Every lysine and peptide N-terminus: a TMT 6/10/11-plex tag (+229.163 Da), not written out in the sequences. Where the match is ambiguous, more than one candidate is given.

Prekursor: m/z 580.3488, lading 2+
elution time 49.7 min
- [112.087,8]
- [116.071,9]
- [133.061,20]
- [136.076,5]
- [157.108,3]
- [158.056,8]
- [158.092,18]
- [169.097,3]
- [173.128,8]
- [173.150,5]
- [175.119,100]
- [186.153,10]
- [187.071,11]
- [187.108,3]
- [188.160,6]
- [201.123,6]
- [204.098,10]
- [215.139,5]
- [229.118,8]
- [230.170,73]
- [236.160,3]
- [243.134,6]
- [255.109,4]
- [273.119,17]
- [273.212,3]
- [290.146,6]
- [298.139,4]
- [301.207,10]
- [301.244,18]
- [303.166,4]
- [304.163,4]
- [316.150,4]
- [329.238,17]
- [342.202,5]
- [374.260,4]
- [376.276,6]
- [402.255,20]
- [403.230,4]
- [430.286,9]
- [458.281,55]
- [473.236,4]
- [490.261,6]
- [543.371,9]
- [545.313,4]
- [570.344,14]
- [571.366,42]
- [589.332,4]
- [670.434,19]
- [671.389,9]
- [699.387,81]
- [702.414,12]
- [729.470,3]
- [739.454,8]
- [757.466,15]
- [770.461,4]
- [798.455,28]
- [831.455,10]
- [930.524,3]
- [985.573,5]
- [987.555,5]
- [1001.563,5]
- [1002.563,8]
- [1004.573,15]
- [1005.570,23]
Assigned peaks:
* 112.087 = R-NH3 immonium
* 157.108 = y1-H2O
* 158.092 = y1-NH3
* 169.097 = VS-H2O internal
* 173.128 = SI-CO internal
* 175.119 = y1
* 187.108 = VS internal
* 201.123 = SI internal
* 215.139 = EI-CO internal
* 229.118 = ID internal
* 230.170 = whole tag
* 243.134 = EI internal
* 273.119 = y2-NH3
* 290.146 = y2
* 298.139 = SID-H2O internal
* 301.244 = a1
* 316.150 = SID internal
* 329.238 = b1
* 342.202 = EIV internal
* 403.230 = y3
* 430.286 = a2
* 458.281 = b2
* 473.236 = y4-NH3
* 490.261 = y4
* 543.371 = a3
* 571.366 = b3
* 589.332 = y5
* 670.434 = b4
* 702.414 = y6
* 729.470 = a5
* 739.454 = b5-H2O
* 757.466 = b5
* 831.455 = y7
* 985.573 = b7
Putative peptide: VEIVSIDR
Conf.: 0.99
Runners-up: none found
PTMs: only the fixed ones
Molecular formula: C48[13C]4H91N12[15N]O16
Monoisotopic mass: 1158.6811 Da
Order not fixed by the main ion series: none

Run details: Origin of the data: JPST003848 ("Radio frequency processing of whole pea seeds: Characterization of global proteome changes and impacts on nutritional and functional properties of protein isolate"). The sample was prepared from Lathyrus oleraceus subsp. oleraceus. Sample details: material: seed protein isolate. Digestion was done with trypsin. The measurements used Q Exactive as the mass spectrometer and HCD for fragmentation.